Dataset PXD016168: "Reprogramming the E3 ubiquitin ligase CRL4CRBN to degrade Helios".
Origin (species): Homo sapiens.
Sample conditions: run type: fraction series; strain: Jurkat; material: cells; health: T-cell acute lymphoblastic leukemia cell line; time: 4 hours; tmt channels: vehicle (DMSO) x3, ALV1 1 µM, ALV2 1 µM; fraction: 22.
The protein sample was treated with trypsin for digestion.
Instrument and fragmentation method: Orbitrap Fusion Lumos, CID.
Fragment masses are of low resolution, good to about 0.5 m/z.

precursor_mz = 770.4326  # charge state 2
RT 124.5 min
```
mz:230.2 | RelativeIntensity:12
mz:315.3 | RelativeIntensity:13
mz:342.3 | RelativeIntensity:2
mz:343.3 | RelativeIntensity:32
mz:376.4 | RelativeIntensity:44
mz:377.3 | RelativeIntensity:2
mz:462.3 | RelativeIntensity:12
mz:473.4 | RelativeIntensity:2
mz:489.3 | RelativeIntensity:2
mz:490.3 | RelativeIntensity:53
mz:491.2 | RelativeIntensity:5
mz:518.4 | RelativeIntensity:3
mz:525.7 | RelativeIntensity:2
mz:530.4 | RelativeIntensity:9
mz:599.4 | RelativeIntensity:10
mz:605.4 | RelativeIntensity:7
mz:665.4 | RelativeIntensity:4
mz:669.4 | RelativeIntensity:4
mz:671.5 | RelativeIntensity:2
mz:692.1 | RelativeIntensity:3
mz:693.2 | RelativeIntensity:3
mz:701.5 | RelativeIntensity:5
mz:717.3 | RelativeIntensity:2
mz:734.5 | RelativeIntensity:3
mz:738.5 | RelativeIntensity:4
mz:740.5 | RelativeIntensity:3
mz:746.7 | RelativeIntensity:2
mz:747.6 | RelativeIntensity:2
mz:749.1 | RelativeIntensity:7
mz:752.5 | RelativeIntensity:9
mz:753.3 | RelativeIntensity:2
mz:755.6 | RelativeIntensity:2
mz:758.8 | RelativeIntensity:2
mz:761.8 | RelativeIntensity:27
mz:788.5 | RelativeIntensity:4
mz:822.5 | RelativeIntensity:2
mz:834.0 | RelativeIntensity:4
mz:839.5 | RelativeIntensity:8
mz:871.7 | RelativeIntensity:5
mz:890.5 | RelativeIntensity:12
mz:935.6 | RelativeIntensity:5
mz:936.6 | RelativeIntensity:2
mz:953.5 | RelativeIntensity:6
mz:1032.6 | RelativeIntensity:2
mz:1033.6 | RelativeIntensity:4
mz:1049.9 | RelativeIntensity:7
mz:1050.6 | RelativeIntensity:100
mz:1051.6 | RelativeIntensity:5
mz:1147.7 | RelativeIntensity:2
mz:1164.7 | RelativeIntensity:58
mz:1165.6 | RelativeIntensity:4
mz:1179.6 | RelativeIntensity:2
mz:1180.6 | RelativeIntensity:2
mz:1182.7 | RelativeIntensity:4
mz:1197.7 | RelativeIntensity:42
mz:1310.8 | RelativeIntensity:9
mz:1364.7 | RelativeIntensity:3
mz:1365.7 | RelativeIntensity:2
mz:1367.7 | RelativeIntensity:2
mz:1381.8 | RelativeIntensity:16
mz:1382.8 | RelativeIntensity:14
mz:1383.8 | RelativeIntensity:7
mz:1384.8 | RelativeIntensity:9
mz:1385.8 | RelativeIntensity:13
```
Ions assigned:
- 376.4: y1 +K[TMT6plex]
- 605.4: y3 +ND
- 752.5: y4 +F
- 839.5: y5 +S
- 953.5: y6 +N
- 1050.6: y7 +P
- 525.7: y7^2
- 1197.7: y8 +F
- 599.4: y8^2
- 343.3: b1 +[TMT6plex]-L
- 490.3: b2 +F
- 701.5: b4 +PN
- 788.5: b5 +S
- 1164.7: b8 +FND
- 734.5: y4-H2O
- 822.5: y5-NH3
- 1033.6: y7-NH3
- 1179.6: y8-H2O
- 1147.7: b8-NH3
- 315.3: a1
- 462.3: a2
- 377.3: y1 13C
- 1051.6: y7 13C
- 1165.6: b8 13C
Matches:
#1 [TMT6plex]-LFPNSFNDK[TMT6plex] (near certain, 99%)
Mods: a TMT 6/10/11-plex tag on the N-terminus and a TMT 6/10/11-plex tag on K9
Chemical formula: C66[13C]8H112N14[15N]2O19
Calculated mass: 1538.8499 Da
Mass error: +0.5 ppm
Species: Homo sapiens